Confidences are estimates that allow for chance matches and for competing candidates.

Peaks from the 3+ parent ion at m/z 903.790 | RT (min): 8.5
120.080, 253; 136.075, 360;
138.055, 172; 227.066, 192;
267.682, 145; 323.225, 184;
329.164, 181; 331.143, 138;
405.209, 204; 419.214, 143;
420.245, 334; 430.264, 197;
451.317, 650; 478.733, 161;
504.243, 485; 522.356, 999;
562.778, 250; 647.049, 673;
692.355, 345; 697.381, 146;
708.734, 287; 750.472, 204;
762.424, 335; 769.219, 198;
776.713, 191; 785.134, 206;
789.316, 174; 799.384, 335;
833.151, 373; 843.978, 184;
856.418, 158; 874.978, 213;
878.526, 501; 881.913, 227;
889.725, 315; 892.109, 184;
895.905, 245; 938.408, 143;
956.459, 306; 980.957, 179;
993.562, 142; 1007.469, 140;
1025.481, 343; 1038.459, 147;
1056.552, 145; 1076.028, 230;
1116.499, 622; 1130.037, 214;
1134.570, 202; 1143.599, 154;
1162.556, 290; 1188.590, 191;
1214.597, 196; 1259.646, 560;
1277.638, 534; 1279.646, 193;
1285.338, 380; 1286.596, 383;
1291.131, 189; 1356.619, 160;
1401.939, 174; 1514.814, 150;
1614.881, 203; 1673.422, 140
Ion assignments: 451.317 is y1 +K(tmtpro), 522.356 is y2 +A, 750.472 is y4 +DL, 878.526 is y5 +Q, 993.562 is y6 +D, 420.245 is b1 +(tmtpro)-D, 692.355 is b4 +QGS, 956.459 is b6 +YT, 1116.499 is b7 +C(cam), 1286.596 is b9 +VA, 1356.619 is b10-NH3, 331.143 is internal-C(cam)VA, 136.075 is imm(Y)
Interpretation: (tmtpro)-DQGSYTC(cam)VASTELDQDLAK(tmtpro) [confident, 99%]
PTMs: a TMTpro tag on the N-terminus, carbamidomethylation on C7 and a TMTpro tag on K19
Intensity explained: 30%
Bonds covered: 10 of 18
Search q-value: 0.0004
Species: Homo sapiens
Neutral mass: 2708.348 Da

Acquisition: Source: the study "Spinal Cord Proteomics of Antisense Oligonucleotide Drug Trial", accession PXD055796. Material from Homo sapiens was analysed. Recorded for this sample: run type: fraction series; material: spinal cord tissue; extract: high-pH reversed-phase peptide fraction; fraction: 49. The proteins had been digested by trypsin. Recorded with HCD fragmentation (instrument: Orbitrap Astral).